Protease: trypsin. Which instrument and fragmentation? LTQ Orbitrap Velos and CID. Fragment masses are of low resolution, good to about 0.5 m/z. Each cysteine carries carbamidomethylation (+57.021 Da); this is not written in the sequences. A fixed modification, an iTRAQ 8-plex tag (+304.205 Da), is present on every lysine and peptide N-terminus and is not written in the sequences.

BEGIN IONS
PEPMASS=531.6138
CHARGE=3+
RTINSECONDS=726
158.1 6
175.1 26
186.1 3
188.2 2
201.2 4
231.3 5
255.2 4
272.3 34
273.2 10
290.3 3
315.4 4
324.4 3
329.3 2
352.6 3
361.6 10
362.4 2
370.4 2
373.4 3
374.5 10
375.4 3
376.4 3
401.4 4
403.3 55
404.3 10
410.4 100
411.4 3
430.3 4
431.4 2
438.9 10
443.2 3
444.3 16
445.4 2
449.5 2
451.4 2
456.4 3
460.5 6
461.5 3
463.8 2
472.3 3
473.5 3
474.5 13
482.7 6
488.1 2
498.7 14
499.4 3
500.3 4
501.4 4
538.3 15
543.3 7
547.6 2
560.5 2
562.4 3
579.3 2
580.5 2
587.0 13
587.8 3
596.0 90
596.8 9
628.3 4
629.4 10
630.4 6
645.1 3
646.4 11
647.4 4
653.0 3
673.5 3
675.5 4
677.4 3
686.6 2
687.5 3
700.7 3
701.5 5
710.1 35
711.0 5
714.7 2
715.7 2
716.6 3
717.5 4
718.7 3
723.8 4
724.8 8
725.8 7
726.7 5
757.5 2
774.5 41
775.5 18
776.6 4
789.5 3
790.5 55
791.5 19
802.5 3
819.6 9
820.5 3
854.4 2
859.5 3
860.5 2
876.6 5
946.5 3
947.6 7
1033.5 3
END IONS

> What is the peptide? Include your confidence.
{"RVSGDGAQDLDR": 0.99}

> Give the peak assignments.
175.1,y1
272.3,y2-H2O
290.3,y2
403.3,y3
404.3,y3 isotope
410.4,b5++
438.9,b6++
474.5,b7++
500.3,y4-H2O
538.3,b8++
560.5,b2
587.0,b9-H2O++
596.0,b9++
629.4,y5-NH3
646.4,y5
647.4,y5 isotope
687.5,b4-NH3
710.1,b11++
717.5,y6
774.5,y7
775.5,y7 isotope
802.5,b5-NH3
819.6,b5
820.5,b5 isotope
876.6,b6
946.5,y9
947.6,b7
1033.5,y10

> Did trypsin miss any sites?
Missed sites: 1, after R1.